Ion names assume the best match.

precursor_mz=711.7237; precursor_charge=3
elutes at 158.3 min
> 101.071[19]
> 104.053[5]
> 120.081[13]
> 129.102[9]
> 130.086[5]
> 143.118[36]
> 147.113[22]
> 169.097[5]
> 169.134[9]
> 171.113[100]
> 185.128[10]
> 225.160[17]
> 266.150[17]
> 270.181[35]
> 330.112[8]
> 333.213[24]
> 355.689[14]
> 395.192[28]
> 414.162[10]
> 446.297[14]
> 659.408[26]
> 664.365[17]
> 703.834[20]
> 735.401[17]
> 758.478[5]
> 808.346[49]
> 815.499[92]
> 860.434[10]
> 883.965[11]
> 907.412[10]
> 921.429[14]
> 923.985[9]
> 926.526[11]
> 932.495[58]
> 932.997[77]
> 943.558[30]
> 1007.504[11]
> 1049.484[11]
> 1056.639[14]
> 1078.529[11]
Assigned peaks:
y1 147.113
y3 333.213
y4 446.297
y6 659.408
y7 758.478
y8 815.499
y9 943.558
y10 1056.639
y14++ 735.401
y17++ 883.965
y18++ 932.495
b2 171.113
b3 270.181
b7 664.365
y1-H2O 129.102
y1-NH3 130.086
y9-NH3 926.526
y18-NH3++ 923.985
a2 143.118
int(PA) 169.097
int(PPA) 266.150
int(PPAE) 395.192
int(PNSD) 414.162
imm(Q) 101.071
y18++ iso1 932.997
ID: AVVPPAEPNSDLQGVNVISVK
Reliability: secure, 99%
Molecular formula: C94H157N25O31 | Matched intensity: 76% | Source protein: Delta-1-pyrroline-5-carboxylate synthase (ALDH18A1, P54886) | Location: 224-244 | Organism: Homo sapiens | Precursor neutral mass: 2132.149 Da

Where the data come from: Sample organism: Homo sapiens. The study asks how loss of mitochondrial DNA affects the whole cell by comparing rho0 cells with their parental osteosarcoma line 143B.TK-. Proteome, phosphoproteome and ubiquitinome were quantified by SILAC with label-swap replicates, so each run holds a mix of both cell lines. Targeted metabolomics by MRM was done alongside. The sample: material: cells; strain: 143B.TK- and its rho0 derivative (mixed); method: SILAC labelling, Q Exactive; silac mix: rho0 cells versus parental 143B.TK- cells. Fragmentation was carried out by HCD.